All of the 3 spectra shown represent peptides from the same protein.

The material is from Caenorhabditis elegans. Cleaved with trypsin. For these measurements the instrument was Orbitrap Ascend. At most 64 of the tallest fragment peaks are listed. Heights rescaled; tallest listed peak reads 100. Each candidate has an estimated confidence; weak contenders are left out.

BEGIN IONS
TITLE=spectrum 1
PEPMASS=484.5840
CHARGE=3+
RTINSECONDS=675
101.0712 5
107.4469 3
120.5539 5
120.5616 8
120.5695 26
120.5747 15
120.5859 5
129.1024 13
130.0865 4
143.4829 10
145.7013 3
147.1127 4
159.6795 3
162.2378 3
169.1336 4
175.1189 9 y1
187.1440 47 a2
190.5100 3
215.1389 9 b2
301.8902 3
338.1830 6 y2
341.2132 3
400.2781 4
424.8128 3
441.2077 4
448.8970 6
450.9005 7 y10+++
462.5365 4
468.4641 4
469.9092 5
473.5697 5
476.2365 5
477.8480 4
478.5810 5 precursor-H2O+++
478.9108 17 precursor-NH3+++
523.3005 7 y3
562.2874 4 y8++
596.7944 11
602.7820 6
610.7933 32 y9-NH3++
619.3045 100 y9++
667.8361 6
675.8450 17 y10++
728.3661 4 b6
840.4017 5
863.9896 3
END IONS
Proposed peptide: TINRENNSK(cam)YR
Reliability: very likely
Lower-ranked matches: n/a

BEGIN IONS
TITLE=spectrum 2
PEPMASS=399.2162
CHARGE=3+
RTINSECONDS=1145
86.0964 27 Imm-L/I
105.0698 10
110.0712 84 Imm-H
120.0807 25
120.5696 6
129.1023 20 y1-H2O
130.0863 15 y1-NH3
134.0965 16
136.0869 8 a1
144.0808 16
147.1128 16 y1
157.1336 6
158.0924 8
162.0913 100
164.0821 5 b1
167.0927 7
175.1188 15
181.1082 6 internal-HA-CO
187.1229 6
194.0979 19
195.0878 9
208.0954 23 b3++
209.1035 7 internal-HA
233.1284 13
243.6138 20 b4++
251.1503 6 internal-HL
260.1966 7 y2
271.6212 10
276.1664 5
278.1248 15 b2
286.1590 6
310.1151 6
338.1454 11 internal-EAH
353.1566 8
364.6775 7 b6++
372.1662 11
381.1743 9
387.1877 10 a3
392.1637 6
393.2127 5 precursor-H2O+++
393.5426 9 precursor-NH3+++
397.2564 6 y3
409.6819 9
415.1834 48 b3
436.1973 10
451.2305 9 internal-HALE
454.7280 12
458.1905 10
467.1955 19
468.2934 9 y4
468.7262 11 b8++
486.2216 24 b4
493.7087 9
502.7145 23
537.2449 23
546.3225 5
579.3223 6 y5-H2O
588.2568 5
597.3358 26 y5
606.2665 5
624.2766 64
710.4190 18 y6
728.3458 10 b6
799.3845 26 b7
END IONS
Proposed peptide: (+26)-HNHALEAHLK
Reliability: very likely
Lower-ranked matches: n/a

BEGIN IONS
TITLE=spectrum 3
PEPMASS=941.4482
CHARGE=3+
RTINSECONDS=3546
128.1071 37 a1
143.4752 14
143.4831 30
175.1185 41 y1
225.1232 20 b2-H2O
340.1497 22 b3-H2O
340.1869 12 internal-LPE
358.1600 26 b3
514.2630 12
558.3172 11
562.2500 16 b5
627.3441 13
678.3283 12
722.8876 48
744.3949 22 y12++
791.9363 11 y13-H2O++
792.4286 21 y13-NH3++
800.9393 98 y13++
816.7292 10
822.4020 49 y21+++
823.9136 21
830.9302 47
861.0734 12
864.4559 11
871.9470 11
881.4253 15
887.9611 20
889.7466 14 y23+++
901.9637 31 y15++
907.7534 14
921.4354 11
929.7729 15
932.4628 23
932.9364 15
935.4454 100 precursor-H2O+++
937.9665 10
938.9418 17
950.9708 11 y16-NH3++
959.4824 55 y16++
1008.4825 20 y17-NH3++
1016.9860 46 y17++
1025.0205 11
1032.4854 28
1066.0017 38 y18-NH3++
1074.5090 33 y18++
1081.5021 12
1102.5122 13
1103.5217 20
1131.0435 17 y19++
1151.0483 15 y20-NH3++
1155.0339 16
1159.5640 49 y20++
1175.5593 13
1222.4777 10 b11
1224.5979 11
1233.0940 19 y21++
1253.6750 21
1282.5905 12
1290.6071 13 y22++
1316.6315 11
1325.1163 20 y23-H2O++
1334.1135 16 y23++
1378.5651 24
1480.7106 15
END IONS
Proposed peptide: (ac)-LSDFGLDDDSDLPEFNRFPPATRR
Reliability: very likely
Lower-ranked matches: n/a

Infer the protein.
Chromosome condensation protein dpy-27 (dpy-27, P48996).

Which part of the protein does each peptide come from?
TINRENNSKYR (197-207), HNHALEAHLK (797-806), LSDFGLDDDSDLPEFNRFPPATRR (1393-1416).

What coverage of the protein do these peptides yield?
That is 45 of 1469 residues, so 3%.